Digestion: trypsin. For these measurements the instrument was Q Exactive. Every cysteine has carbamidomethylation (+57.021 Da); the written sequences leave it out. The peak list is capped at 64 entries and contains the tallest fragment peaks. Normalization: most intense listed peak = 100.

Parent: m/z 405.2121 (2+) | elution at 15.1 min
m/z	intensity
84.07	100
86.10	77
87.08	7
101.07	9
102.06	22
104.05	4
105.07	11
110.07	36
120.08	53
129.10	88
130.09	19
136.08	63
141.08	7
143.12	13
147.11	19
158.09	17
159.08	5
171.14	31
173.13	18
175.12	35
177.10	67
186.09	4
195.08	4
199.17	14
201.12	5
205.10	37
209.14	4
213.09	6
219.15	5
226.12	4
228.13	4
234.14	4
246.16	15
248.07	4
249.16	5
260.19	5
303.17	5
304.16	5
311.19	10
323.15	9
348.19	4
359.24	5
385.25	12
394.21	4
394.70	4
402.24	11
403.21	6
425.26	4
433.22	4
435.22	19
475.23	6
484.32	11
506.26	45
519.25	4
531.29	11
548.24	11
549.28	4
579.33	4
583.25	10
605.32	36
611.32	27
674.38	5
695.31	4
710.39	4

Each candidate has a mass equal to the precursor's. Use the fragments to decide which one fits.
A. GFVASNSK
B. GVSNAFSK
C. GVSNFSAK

Answer: A

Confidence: 99%
Fragment matches: y1 at 147.11, y2 at 234.14, y3 at 348.19, y4 at 435.22, y5 at 506.26, y6 at 605.32, b2 at 205.10, b3 at 304.16, y1-H2O at 129.10, a2 at 177.10, imm(F) at 120.08